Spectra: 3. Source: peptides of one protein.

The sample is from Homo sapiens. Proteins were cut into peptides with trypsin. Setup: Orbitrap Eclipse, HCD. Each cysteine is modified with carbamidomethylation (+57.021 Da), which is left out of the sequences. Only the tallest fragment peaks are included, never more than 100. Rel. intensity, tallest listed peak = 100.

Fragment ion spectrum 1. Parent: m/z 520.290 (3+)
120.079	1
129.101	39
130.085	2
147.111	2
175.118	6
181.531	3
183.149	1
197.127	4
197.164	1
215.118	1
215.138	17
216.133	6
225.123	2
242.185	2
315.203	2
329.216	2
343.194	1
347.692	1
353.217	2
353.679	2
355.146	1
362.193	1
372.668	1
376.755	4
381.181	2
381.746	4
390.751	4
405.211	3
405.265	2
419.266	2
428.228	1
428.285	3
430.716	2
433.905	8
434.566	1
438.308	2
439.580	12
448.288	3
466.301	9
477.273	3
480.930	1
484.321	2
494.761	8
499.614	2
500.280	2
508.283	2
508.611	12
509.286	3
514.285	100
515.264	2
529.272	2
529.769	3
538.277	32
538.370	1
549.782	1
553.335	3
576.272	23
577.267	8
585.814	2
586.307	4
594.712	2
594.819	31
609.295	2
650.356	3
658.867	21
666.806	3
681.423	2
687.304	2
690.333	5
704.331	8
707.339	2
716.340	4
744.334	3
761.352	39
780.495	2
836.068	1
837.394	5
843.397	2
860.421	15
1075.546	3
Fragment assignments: {"175.12": "y1 +R", "405.21": "y3 +TE", "576.27": "y5 +GN", "704.33": "y6 +Q", "761.35": "y7 +G", "381.18": "y7^2", "860.42": "y8 +V", "430.72": "y8^2", "494.76": "y9^2 +K", "1075.55": "y10 +S", "538.28": "y10^2", "594.82": "y11^2 +L", "658.87": "y12^2 +K", "439.58": "y12^3", "477.27": "y13^3 +L", "687.30": "y6-NH3", "372.67": "y7-NH3^2", "843.40": "y8-NH3", "529.27": "y10-H2O^2", "529.77": "y10-NH3^2", "585.81": "y11-H2O^2", "586.31": "y11-NH3^2", "650.36": "y12-NH3^2", "225.12": "b2-H2O", "353.22": "b3-H2O", "466.30": "b4-H2O", "553.34": "b5-H2O", "681.42": "b6-H2O", "780.50": "b7-H2O", "390.75": "b7-H2O^2", "419.27": "b8-H2O^2", "215.14": "a2", "514.29": "precursor-H2O^3", "216.13": "SK internal", "242.19": "LK internal", "315.20": "SKV internal", "329.22": "KLS internal", "428.29": "LSKV internal"}
Rank 1: ELKLSKVGQGNTER, 99%

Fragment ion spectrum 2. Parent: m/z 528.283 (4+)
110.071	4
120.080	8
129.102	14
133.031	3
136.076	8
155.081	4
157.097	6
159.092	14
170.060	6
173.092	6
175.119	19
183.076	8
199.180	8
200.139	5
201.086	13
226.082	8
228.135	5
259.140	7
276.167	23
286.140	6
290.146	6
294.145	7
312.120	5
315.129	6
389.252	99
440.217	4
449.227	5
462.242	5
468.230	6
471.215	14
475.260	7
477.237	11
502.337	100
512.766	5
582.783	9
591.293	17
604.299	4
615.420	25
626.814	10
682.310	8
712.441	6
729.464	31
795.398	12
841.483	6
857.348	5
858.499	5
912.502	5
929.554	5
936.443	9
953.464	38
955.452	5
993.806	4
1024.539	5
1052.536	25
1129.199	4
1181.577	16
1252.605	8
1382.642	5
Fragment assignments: {"175.12": "y1 +R", "276.17": "y2 +T", "389.25": "y3 +L", "502.34": "y4 +L", "615.42": "y5 +L", "729.46": "y6 +N", "858.50": "y7 +E", "471.22": "b3 +WFH", "682.31": "b5 +PN", "795.40": "b6 +I", "953.46": "b8 +TG", "477.24": "b8^2", "1052.54": "b9 +V", "1181.58": "b10 +E", "591.29": "b10^2", "1252.61": "b11 +A", "626.81": "b11^2", "259.14": "y2-NH3", "712.44": "y6-NH3", "841.48": "y7-NH3", "440.22": "b7-NH3^2", "936.44": "b8-NH3", "468.23": "b8-H2O^2", "582.78": "b10-NH3^2", "1024.54": "a9", "129.10": "GV-CO internal", "157.10": "GV internal", "173.09": "EA-CO internal", "183.08": "EA-H2O internal", "200.14": "NI-CO internal", "201.09": "EA internal", "228.14": "NI internal", "286.14": "GVE internal", "315.13": "AEN internal", "110.07": "H immonium", "120.08": "F immonium", "159.09": "W immonium"}
Rank 1: WFHPNITGVEAENLLLTR, 99%

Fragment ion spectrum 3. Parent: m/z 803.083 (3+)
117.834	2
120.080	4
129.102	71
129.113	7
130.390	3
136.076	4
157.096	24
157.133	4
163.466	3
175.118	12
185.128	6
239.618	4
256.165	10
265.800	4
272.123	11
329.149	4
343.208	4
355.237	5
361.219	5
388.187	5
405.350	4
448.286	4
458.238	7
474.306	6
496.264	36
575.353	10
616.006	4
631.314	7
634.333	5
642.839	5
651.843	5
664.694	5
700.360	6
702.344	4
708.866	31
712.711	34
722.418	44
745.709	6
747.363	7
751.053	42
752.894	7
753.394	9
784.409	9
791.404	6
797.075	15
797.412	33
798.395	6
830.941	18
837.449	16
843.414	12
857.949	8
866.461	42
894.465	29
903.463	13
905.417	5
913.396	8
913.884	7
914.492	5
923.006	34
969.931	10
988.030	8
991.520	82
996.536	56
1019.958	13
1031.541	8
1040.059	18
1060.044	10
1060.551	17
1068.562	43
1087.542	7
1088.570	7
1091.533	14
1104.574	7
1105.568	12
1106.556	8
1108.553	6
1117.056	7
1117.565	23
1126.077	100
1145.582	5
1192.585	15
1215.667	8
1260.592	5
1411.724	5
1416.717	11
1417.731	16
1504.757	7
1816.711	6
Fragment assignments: {"175.12": "y1 +R", "361.22": "y3 +SV", "474.31": "y4 +L", "575.35": "y5 +T", "722.42": "y6 +F", "837.45": "y7 +D", "894.47": "y8 +G", "991.52": "y9 +P", "496.26": "y9^2", "1105.57": "y10 +N", "1192.59": "y11 +S", "1504.76": "y14 +PSK", "752.89": "y14^2", "830.94": "y15^2 +R", "866.46": "y16^2 +A", "923.01": "y17^2 +L", "996.54": "y18^2 +F", "1040.06": "y19^2 +S", "1068.56": "y20^2 +G", "712.71": "y20^3", "1126.08": "y21^2 +D", "751.05": "y21^3", "157.10": "b2 +GV", "272.12": "b3 +D", "329.15": "b4 +G", "747.36": "b8", "903.46": "b9 +R", "1087.54": "b11 +PS", "1215.67": "b12 +K", "651.84": "b13^2 +S", "1416.72": "b14 +N", "708.87": "b14^2", "843.41": "b17^2 +PGD", "1117.06": "b22^2", "343.21": "y3-H2O", "857.95": "y16-NH3^2", "914.49": "y17-NH3^2", "988.03": "y18-NH3^2", "1031.54": "y19-NH3^2", "1060.04": "y20-NH3^2", "1117.57": "y21-NH3^2", "642.84": "b13-H2O^2", "700.36": "b14-NH3^2", "1108.55": "b22-NH3^2", "129.10": "a2", "797.08": "precursor-H2O^3", "797.41": "precursor-NH3^3", "157.13": "LA-CO internal", "185.13": "LA internal", "120.08": "F immonium", "129.11": "R immonium", "753.39": "y14^2 13C", "1060.55": "y20-NH3^2 13C", "1417.73": "b14 13C"}
Rank 1: GVDGSFLARPSKSNPGDFTLSVR, 99%

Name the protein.
Tyrosine-protein phosphatase non-receptor type 11 (PTPN11, Q06124).

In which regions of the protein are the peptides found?
WFHPNITGVEAENLLLTR (6-23), GVDGSFLARPSKSNPGDFTLSVR (24-46), ELKLSKVGQGNTER (400-413).

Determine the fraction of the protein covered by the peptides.
55 of 593 residues; coverage 9%.